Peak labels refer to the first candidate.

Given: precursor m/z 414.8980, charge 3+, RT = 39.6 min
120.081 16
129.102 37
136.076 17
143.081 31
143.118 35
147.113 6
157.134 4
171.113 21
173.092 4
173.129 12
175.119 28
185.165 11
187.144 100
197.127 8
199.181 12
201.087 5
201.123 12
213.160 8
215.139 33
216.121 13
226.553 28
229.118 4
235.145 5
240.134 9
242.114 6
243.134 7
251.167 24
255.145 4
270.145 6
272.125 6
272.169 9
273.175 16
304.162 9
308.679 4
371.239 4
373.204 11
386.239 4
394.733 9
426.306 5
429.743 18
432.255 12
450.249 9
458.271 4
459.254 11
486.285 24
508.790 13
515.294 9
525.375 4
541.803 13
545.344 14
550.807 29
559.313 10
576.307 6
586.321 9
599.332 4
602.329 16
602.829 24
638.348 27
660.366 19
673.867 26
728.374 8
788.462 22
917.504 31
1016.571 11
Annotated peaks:
  143.081 b2
  550.807 y9²⁺
  175.119 y1
  486.285 y8²⁺
  251.167 y4²⁺
  429.743 y7²⁺
  541.803 y9-H2O²⁺
  373.204 y6²⁺
  586.321 y10²⁺
  728.374 y6-NH3
  272.125 b3
  308.679 y5²⁺
  599.332 y5-NH3
Proposed sequence: AAELIEDGLRR, secure, 99%
Modified residues: none
Calculated mass: 1241.6728 Da
Error: -0.5 ppm
Explained intensity: 22%
Backbone bonds with an ion: 8 of 10
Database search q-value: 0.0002
Protein match: Thiamine thiazole synthase (thi4, H9UB76)
Residues: 254-264
Order not shown by the fragments: G8-R10
Looks chimeric with: VKVVVISGSVPR, 3+, precursor 413.93. Ions: y2 272.169, y3 371.239, b4 426.306, y4 458.271, y5 515.294, b5 525.375, y6 602.329

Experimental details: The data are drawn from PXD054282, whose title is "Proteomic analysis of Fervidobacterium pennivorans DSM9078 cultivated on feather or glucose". The sample was sourced from Fervidobacterium pennivorans DSM 9078. The sample: strain: DSM 9078; genome: CP003260. The digesting enzyme was trypsin. Instrument for these spectra: Orbitrap Exploris 480.